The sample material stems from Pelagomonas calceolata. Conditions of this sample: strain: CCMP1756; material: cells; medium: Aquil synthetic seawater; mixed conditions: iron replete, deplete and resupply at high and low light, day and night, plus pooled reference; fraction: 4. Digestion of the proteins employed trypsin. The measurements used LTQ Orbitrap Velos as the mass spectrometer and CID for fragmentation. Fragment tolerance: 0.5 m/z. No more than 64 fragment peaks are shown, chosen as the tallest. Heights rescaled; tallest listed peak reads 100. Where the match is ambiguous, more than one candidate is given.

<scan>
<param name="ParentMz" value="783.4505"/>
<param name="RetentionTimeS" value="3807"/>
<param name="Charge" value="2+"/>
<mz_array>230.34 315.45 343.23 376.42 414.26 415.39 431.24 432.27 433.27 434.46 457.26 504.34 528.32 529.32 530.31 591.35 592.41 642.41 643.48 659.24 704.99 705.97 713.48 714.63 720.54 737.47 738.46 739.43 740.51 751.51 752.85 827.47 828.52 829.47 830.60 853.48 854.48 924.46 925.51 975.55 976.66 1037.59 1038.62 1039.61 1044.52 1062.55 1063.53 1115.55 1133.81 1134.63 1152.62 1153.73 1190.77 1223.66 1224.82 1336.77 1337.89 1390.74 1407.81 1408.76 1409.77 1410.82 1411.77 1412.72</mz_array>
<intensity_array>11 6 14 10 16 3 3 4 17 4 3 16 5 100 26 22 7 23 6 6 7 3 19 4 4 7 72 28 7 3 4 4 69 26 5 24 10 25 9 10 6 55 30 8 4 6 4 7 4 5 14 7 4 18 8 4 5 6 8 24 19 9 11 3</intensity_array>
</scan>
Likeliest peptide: [TMT6plex]-LADLADFSAGK[TMT6plex] (almost certain, 99%)
Theoretical neutral mass: 1564.8867 Da; Precursor mass error: -0.1 ppm; Bond coverage: 10 of 10; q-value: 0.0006; Protein match: DUF4349 domain-containing protein (PCAL00307_LOCUS21339, A0A7S4EDT4); Protein's organism: Pelagomonas calceolata; Order taken from the database: none
Matched peaks:
  529.32 b3
  738.46 y5
  828.52 b6
  1037.59 y8
  1038.62 y8 M+1
  739.43 y5 M+1
  530.31 b3 M+1
  829.47 b6 M+1
  924.46 y7
  853.48 y6
  642.41 b4
  591.35 y4
  713.48 b5
  1223.66 y10
  433.27 y2
  414.26 b2
  504.34 y3
  343.23 b1
  1152.62 y9
  975.55 b7
  854.48 y6 M+1
  376.42 y1
  925.51 y7 M+1
  1224.82 y10 M+1
  592.41 y4 M+1
  1115.55 b9-H2O
  1153.73 y9 M+1
  976.66 b7 M+1
  643.48 b4 M+1
  1062.55 b8
  1134.63 y9-H2O
  1190.77 b10
  1063.53 b8 M+1
  720.54 y5-H2O
  434.46 y2 M+1
  714.63 b5 M+1
  1044.52 b8-H2O